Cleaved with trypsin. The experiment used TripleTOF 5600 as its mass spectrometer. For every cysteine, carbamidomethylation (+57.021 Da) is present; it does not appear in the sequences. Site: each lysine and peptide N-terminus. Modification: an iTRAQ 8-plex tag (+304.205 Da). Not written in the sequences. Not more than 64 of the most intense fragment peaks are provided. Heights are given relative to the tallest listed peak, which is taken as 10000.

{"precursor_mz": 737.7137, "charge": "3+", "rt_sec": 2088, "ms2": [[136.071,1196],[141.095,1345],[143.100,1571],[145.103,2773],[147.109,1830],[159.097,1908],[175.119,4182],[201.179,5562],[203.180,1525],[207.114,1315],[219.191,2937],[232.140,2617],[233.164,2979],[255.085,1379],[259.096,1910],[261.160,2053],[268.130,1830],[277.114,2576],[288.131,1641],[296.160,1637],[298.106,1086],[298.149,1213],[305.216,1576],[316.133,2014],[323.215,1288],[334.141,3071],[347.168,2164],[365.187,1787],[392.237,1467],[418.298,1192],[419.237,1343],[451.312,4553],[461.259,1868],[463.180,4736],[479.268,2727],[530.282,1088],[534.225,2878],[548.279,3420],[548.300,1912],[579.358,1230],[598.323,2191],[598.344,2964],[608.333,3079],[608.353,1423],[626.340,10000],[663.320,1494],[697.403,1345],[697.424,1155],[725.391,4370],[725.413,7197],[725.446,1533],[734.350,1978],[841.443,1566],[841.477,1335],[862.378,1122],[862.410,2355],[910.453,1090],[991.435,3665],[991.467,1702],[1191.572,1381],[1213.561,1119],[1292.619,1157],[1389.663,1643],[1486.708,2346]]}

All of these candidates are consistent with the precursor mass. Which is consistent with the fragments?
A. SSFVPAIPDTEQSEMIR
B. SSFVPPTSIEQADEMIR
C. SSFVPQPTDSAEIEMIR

Candidate B, SSFVPPTSIEQADEMIR. b and y ions matched in the spectrum: 9 for A, 15 for B and 9 for C.

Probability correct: 99%
Explained peaks: b3 at 626.340 | b4 at 725.413 | y1 at 175.119 | y4 at 548.279 | b3-H2O at 608.333 | a3 at 598.344 | b2 at 479.268 | y7 at 862.410 | y13 at 1486.708 | y6 at 734.350 | b2-H2O at 461.259 | y8 at 991.467 | y12 at 1389.663 | PPT internal at 296.160 | y5 at 663.320 | y10 at 1191.572 | y3 at 419.237 | y11 at 1292.619 | y16++ at 910.453 | y4-H2O at 530.282